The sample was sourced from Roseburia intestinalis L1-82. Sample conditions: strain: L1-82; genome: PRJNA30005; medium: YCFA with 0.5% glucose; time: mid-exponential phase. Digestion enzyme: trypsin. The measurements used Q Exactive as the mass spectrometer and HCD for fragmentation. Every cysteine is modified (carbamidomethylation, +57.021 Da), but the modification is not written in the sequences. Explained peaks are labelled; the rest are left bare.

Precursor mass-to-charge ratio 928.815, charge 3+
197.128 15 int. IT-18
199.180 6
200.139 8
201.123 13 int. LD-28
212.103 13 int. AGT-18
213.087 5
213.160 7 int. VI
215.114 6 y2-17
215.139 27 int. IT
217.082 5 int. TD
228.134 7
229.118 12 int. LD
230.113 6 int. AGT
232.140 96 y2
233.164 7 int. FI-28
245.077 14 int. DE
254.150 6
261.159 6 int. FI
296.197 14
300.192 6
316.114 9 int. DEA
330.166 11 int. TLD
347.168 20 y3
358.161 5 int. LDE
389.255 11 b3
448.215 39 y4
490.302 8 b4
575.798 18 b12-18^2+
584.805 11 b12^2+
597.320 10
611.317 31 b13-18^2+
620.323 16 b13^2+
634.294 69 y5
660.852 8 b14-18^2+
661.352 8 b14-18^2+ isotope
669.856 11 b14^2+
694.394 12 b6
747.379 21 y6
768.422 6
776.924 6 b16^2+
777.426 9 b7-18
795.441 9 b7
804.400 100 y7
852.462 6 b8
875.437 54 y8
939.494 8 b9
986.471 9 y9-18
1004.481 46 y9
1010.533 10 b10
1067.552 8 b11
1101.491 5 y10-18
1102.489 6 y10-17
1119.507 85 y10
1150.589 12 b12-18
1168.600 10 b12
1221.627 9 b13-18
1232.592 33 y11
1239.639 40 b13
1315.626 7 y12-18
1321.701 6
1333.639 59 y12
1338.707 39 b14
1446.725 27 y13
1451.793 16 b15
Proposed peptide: KFITGFTGSAGTAVITLDEAGLWTDGR
Confidence: secure, 99%
Other candidates: none
Mods: none | Molecular formula: C125H194N32O40 | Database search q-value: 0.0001 | Source protein: Aminopeptidase (RIL182_03091, C7GEY3) | Protein positions: 42-68 | Organism: Roseburia intestinalis | Stretches of unproven order: K1-I3, G5-F6, G26-R27